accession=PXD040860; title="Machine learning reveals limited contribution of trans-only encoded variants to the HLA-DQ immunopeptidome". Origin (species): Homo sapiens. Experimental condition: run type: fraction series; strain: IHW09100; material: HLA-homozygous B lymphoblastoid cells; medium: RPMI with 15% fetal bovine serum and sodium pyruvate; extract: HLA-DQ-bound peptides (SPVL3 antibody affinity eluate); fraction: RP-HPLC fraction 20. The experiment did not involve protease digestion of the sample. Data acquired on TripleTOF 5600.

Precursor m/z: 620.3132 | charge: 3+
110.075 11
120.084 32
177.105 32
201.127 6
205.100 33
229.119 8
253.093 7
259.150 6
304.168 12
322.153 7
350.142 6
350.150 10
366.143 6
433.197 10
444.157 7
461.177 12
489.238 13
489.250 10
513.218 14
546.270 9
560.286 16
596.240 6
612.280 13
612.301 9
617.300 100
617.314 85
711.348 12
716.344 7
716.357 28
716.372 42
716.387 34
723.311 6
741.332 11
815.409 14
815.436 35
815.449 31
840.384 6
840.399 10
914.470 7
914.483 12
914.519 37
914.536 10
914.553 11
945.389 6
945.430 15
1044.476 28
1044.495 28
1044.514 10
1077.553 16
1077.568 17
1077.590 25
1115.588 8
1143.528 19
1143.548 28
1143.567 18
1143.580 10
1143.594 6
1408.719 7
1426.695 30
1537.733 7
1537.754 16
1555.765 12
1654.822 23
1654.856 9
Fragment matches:
489.238	y4
560.286	y5 +A
617.300	y6 +G
716.372	y7 +V
815.436	y8 +V
914.519	y9 +V
1077.568	y10 +Y
1426.695	y13 +PDH
1555.765	y14 +E
205.100	b2 +GF
304.168	b3 +V
433.197	b4 +E
945.430	b8
1044.476	b9 +V
1143.548	b10 +V
1654.822	b15
1408.719	y13-H2O
1537.733	y14-H2O
741.332	b14-NH3^2+
177.105	a2
201.127	int VE-CO
229.119	int VE
253.093	int DH
350.150	int PDH
612.280	int PDHYV
711.348	int PDHYVV
Suggested sequence: GFVEPDHYVVVGAQRDA (prob. 0.99)
Modifications: none
Formula: C83H123N23O26
Intensity explained: 50%
Backbone bonds with an ion: 11 of 16
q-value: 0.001
From protein: Transferrin receptor protein 1 (TFRC, P02786)
Taxon: Homo sapiens